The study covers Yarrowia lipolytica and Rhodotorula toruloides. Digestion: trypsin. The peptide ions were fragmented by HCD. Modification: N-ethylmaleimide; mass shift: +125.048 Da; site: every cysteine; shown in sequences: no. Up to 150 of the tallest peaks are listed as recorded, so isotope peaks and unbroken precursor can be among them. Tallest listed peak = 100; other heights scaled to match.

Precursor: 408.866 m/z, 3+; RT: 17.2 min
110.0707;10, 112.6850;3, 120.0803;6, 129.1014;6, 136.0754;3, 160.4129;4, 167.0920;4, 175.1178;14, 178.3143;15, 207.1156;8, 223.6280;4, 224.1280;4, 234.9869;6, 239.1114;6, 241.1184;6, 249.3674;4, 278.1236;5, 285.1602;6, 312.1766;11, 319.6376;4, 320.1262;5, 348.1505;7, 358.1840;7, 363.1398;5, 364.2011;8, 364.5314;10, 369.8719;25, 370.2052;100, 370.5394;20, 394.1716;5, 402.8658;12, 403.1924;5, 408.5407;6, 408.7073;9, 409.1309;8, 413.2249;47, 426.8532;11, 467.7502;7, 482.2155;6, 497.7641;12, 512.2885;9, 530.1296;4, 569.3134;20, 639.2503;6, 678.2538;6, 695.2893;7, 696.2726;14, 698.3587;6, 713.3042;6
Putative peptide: QGHGFEGVTHR (prob. 99%)
Modifications: none; Intensity explained: 41%; Bonds covered: 6 of 10; Residues whose order the peaks leave open: Q1-F5
Peak annotations:
y1: 175.1178
y2: 312.1766
y3: 413.2249
y3^2+: 207.1156
y4: 512.2885
y5: 569.3134
y5^2+: 285.1602
y6: 698.3587
b7: 713.3042
b4-NH3: 363.1398
b6-NH3: 639.2503
b6-H2O^2+: 319.6376
b6-NH3^2+: 320.1262
b7-H2O: 695.2893
b7-NH3: 696.2726
b7-H2O^2+: 348.1505
precursor-H2O^3+: 402.8658
precursor-NH3^3+: 403.1924
int TH: 239.1114
imm H: 110.0707
imm F: 120.0803